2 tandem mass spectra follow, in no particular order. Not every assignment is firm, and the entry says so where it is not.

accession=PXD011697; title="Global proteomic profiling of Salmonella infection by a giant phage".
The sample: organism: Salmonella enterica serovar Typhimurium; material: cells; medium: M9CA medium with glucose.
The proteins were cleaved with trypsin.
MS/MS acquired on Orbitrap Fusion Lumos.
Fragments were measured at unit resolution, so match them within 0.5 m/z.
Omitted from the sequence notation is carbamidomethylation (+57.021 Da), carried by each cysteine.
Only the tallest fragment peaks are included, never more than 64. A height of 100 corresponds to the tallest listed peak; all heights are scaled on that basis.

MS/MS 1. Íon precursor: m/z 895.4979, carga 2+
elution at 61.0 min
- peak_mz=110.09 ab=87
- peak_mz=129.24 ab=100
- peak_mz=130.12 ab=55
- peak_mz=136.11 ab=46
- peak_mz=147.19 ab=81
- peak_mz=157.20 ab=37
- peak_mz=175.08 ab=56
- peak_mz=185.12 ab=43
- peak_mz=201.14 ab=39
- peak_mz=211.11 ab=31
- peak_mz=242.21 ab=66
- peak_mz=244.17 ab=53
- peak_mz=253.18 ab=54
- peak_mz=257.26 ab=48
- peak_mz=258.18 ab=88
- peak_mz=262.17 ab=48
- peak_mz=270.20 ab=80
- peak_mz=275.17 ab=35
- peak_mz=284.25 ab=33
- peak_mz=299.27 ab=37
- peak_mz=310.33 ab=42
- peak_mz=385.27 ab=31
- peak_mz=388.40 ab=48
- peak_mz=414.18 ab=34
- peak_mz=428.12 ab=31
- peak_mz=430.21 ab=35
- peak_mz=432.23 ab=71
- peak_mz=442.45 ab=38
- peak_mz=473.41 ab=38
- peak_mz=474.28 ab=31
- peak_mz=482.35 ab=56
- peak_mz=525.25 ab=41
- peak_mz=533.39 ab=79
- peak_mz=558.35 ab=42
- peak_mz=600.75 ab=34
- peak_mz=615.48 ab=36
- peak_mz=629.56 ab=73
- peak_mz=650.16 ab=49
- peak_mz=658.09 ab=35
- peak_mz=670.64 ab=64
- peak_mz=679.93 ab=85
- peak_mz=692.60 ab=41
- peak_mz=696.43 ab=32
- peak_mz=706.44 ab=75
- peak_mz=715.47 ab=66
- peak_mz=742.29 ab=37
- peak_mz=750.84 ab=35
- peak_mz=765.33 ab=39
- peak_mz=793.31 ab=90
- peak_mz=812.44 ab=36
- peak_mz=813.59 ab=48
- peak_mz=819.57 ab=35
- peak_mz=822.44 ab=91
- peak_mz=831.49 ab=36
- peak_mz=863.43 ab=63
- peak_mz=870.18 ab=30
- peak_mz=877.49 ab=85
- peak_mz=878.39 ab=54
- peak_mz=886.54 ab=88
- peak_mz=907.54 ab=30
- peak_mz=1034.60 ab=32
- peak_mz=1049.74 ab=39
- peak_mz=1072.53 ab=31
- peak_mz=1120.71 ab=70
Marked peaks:
- y(1), 147.19
- y(2), 262.17
- y(4), 432.23
- y(5), 533.39
- y(8), 812.44
- y(9)(2+), 442.45
- b(2), 270.20
- b(4), 482.35
- b(8), 907.54
- b(10), 1049.74
- b(11), 1120.71
- b(2)-NH3, 253.18
- a(2), 242.21
- precursor-H2O(2+), 886.54
- imm(H), 110.09
Leading candidate: LRPDVIVNAAAHTAVDK 80%; or IRPDVIVNAAAHTAVDK 20%
These differ only by I and L, which have the same mass.

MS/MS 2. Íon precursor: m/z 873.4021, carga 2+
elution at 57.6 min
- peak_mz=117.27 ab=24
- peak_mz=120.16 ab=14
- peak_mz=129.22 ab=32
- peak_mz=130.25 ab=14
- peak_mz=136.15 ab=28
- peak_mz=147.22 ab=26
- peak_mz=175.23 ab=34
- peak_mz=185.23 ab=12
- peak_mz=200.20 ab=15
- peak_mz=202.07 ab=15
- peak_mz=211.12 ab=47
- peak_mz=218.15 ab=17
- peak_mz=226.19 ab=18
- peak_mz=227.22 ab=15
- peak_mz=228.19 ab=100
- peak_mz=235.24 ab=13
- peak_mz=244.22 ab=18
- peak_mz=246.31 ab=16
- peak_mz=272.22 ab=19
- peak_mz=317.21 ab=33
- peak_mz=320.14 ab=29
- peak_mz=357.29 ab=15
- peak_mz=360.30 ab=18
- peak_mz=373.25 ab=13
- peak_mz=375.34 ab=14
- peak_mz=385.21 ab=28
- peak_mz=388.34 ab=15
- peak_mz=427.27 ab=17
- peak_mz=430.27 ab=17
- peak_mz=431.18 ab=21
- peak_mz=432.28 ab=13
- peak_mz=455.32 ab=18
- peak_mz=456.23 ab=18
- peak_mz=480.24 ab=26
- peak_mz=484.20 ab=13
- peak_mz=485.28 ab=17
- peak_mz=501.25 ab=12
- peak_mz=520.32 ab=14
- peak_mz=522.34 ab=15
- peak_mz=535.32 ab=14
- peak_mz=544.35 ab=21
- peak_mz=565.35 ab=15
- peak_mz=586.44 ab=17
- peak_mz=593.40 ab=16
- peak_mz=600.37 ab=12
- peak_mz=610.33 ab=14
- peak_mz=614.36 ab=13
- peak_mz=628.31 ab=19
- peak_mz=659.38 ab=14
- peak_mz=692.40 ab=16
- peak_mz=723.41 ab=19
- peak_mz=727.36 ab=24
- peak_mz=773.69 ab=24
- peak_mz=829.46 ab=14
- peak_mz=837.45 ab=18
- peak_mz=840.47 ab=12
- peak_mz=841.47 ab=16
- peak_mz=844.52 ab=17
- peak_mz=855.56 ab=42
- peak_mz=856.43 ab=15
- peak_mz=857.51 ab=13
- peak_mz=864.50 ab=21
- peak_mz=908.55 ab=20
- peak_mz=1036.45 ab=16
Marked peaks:
- y(1), 147.22
- y(2), 218.15
- y(3), 317.21
- y(4), 388.34
- y(5), 535.32
- y(7), 723.41
- y(8), 837.45
- y(9), 908.55
- y(10), 1036.45
- y(11)(2+), 600.37
- b(2), 228.19
- b(3), 375.34
- b(4), 432.28
- y(1)-H2O, 129.22
- b(2)-NH3, 211.12
- b(3)-H2O, 357.29
- b(6)-H2O, 692.40
- a(2) or y(2)-H2O, 200.20
- precursor-H2O(2+), 864.50
- imm(F), 120.16
- imm(Y), 136.15
Leading candidate: VQFGDYQANGMM[Oxidation]AVAK 80%; or VQFGDYQANGM[Oxidation]MAVAK 20%
Positional isomers that this scan does not fully resolve.